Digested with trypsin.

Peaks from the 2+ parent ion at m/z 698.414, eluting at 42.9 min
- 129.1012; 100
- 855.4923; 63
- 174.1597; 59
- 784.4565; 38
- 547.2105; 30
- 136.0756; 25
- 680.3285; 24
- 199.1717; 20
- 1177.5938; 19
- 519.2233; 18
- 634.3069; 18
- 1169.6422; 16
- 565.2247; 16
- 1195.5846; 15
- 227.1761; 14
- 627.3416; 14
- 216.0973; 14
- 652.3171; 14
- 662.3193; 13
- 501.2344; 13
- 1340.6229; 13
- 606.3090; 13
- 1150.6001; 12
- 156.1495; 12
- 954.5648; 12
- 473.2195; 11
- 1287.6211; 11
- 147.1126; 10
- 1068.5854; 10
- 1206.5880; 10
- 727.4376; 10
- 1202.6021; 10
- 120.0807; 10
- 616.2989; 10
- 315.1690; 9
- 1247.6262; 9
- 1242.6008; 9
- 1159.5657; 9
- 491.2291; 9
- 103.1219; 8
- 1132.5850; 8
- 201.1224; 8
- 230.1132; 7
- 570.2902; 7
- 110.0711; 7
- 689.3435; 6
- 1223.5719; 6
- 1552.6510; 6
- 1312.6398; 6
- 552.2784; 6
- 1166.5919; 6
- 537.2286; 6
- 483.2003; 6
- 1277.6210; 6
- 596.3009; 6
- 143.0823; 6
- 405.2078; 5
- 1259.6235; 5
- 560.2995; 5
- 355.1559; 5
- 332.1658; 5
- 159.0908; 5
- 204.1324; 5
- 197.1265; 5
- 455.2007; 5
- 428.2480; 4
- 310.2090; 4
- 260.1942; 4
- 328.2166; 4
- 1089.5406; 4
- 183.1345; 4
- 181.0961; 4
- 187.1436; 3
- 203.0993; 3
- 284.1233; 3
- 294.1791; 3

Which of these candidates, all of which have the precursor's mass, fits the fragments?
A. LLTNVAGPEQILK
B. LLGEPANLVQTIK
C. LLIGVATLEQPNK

Option A, LLTNVAGPEQILK. b and y ions that find a matching peak: 11 for A, 4 for B and 3 for C.

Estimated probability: 0.99
Peak assignments:
  147.1126 y1
  260.1942 y2
  727.4376 y6
  784.4565 y7
  855.4923 y8
  428.2480 y8^2
  954.5648 y9
  1068.5854 y10
  1169.6422 y11
  227.1761 b2
  328.2166 b3
  129.1012 y1-H2O
  310.2090 b3-H2O
  284.1233 int GPE